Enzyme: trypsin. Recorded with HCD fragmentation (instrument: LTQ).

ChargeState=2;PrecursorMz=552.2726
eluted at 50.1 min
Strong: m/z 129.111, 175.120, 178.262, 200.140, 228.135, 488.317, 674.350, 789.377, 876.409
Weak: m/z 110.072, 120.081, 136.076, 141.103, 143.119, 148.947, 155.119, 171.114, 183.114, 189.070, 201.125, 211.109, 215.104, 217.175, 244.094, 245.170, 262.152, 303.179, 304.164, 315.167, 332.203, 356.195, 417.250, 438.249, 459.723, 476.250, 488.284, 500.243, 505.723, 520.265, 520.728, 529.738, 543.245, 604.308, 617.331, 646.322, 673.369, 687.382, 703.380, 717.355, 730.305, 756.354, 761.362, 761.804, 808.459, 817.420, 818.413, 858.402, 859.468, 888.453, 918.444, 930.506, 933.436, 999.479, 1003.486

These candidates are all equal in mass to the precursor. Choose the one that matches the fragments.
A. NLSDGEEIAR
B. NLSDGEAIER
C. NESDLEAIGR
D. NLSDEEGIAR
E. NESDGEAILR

B: NLSDGEAIER.

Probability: 99%
Fragment matches: 175.12 is y1; 183.11 is internal-LS-H2O; 200.14 is a2; 201.13 is internal-LS; 211.11 is b2-NH3; 228.14 is b2; 304.16 is y2; 315.17 is b3; 417.25 is y3; 488.28 is y4; 617.33 is y5; 674.35 is y6; 789.38 is y7; 858.40 is y8-H2O; 876.41 is y8